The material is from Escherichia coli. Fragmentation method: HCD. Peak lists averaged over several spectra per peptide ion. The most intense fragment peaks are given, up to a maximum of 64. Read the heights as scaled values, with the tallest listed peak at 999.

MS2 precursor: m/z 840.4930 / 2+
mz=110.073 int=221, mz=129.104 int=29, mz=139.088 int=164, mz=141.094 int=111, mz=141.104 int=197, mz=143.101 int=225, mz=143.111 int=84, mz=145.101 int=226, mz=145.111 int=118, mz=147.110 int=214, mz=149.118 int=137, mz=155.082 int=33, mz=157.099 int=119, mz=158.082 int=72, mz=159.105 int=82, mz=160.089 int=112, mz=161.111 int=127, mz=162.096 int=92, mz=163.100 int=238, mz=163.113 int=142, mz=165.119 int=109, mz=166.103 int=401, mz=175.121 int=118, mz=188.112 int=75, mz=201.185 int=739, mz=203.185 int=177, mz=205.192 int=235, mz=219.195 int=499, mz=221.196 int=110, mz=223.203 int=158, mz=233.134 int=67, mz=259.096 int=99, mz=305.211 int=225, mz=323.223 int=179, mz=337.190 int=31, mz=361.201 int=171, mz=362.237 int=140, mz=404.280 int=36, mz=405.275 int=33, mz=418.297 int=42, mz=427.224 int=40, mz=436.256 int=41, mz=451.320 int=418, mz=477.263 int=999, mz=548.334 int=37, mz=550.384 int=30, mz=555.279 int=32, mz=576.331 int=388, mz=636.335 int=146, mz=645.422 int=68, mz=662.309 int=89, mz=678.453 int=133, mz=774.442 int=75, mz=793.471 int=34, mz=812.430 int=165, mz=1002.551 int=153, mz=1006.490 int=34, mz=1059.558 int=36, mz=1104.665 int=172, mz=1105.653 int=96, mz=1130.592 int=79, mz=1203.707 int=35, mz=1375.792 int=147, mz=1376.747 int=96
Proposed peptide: [iTRAQ8plex]-GDVPTLDGAVK[iTRAQ8plex] (confident, 99%)
Chemical formula: C60[13C]14H126N18[15N]2O23 | Share of listed intensity explained: 31% | Backbone bonds with an ion: 9 of 10 | Organism: Escherichia coli
Peak identities: 305.211 intact tag, 362.237 b1+, 427.224 internal PTLD, 451.320 y1+, 477.263 b2+, 548.334 a3+, 550.384 y2+, 555.279 internal PTLDGA, 576.331 b3+, 678.453 y4+, 774.442 b5+, 793.471 y5+, 1002.551 b7+, 1059.558 b8+, 1104.665 y8+, 1105.653 y8+ M+1, 1130.592 b9+, 1203.707 y9+